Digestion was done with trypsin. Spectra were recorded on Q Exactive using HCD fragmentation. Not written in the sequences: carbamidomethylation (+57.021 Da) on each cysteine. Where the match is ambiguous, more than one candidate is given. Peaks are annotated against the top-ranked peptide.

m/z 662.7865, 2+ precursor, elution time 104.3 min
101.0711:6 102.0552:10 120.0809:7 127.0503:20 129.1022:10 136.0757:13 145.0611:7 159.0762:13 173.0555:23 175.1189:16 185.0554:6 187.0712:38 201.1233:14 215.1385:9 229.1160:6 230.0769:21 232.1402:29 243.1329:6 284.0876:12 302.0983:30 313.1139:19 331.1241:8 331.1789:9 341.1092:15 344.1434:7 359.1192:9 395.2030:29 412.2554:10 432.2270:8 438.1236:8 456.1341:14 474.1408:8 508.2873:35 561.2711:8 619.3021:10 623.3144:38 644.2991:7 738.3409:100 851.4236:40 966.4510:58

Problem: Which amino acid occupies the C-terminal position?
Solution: R, arginine.

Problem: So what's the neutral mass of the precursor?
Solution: Taking the proton mass 1.00728 off the m/z and then multiplying by 2 gives 1323.558 Da.

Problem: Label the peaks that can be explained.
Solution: [(738.3409, "y_6"), (966.4510, "y_8"), (851.4236, "y_7"), (623.3144, "y_5"), (187.0712, "int. GE"), (508.2873, "y_4"), (302.0983, "int. DGE"), (395.2030, "y_3"), (232.1402, "y_2"), (173.0555, "b_2"), (230.0769, "b_3"), (175.1189, "y_1"), (341.1092, "b_4-H2O"), (456.1341, "b_5-H2O"), (201.1233, "int. DI-CO"), (159.0762, "int. GE-CO"), (136.0757, "immonium Y"), (284.0876, "int. DGE-H2O"), (102.0552, "immonium E"), (359.1192, "b_4"), (331.1241, "a_4"), (145.0611, "a_2"), (344.1434, "int. DID"), (229.1160, "int. DI")]

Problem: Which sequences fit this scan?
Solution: GDGEDIDDLYGR
Probability correct: 0.99

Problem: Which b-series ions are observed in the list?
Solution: b2, b3 and b4.

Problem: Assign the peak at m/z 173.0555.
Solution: Peak m/z 173.0555 -> b_2: the first 2 residues (GD), charge 1+.

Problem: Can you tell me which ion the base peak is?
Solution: You are looking at y_6 at m/z 738.3409, which corresponds to the last 6 residues (DDLYGR), charge 1+.

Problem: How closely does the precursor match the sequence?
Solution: Referenced to the computed m/z of 662.7862, the error is +0.4 ppm.